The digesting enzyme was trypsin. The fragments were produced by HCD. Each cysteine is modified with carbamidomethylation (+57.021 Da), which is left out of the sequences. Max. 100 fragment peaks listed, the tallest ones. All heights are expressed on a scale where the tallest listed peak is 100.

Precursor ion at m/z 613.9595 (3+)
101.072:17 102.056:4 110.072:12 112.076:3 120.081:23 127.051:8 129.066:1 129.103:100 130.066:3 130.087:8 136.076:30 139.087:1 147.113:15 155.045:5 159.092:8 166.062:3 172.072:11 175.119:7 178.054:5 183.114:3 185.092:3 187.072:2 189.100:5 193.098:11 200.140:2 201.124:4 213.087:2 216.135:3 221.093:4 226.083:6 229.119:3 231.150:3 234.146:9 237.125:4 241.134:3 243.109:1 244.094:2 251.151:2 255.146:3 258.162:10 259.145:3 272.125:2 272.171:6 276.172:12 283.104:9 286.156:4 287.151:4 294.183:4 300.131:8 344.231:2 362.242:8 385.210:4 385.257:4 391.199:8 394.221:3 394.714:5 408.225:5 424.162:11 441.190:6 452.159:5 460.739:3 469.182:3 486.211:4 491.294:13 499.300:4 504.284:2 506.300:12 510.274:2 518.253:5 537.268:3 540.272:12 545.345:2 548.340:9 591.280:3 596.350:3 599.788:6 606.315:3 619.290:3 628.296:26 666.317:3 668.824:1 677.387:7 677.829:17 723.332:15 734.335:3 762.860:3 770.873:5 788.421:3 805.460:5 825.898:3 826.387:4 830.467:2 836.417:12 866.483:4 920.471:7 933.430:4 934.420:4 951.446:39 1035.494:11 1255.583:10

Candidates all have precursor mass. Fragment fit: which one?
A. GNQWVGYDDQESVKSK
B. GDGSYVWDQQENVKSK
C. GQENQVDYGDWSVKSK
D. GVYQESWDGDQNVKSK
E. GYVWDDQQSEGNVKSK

A - GNQWVGYDDQESVKSK.

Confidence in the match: 99%
What each peak is: 101.072 imm(Q), 102.056 imm(E), 129.103 y1-18, 130.087 y1-17, 136.076 imm(Y), 147.113 y1, 155.045 b2-17, 159.092 imm(W), 172.072 b2, 216.135 y2-18, 234.146 y2, 283.104 b3-17, 300.131 b3, 344.231 y3-18, 362.242 y3, 394.221 y7-18(2+), 394.714 y7-17(2+), 460.739 y8(2+), 469.182 b4-17, 486.211 b4, 518.253 y9(2+), 548.340 y5, 599.788 y10(2+), 619.290 y11-18(2+), 628.296 y11(2+), 668.824 y12-18(2+), 677.387 y6, 677.829 y12(2+), 770.873 y13(2+), 788.421 y7-17, 825.898 y14-18(2+), 826.387 y14-17(2+), 920.471 y8, 1035.494 y9, 1255.583 y11